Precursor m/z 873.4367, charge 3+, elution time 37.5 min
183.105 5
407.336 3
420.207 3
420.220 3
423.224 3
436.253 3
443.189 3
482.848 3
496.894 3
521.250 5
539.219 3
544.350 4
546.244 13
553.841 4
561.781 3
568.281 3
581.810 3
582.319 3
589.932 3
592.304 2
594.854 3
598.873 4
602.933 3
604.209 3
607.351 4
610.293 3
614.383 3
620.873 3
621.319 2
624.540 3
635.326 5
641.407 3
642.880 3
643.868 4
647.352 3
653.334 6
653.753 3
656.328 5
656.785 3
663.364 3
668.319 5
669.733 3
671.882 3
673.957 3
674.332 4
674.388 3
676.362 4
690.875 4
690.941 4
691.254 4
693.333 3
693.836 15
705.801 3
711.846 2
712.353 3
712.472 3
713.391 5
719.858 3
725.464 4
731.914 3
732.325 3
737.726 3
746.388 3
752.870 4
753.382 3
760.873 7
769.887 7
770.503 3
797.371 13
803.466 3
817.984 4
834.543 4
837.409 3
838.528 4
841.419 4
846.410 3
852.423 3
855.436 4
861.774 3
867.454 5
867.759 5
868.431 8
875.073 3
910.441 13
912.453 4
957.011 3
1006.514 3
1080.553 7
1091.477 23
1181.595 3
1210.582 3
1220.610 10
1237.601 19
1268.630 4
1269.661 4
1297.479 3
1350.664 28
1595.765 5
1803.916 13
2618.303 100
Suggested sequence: AKPGDLANNGNGQISTGIIEFTTDGK
Posterior probability: 90%
Close rivals: none
Modifications: none; Calculated monoisotopic mass: 2617.2984 Da; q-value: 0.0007; Protein: Flagellar hook protein FlgE (flgE, P35806); Precursor neutral mass: 2617.288 Da; Order taken from the database: A1-L6, A7-Q13, T23-K26
Explained peaks: b14 (1350.664) | b13 (1237.601) | b19-H2O (1803.916) | y8 (910.441) | y7 (797.371) | y10 (1080.553) | b16-H2O²⁺ (760.873) | b16²⁺ (769.887) | p-NH3³⁺ (867.759) | b17 (1595.765) | y5 (521.250) | y6 (668.319) | y12 (1268.630) | b6 (582.319) | y4 (420.207) | b13-H2O²⁺ (610.293) | b18-NH3²⁺ (846.410) | y14-H2O²⁺ (746.388) | y11 (1181.595) | y9-NH3 (1006.514)

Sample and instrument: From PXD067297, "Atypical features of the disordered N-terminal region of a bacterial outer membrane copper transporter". organism=Caulobacter vibrioides NA1000. The sample: strain: NA1000; medium: PYE. The proteins underwent trypsin digestion. The measurements were made on timsTOF Pro.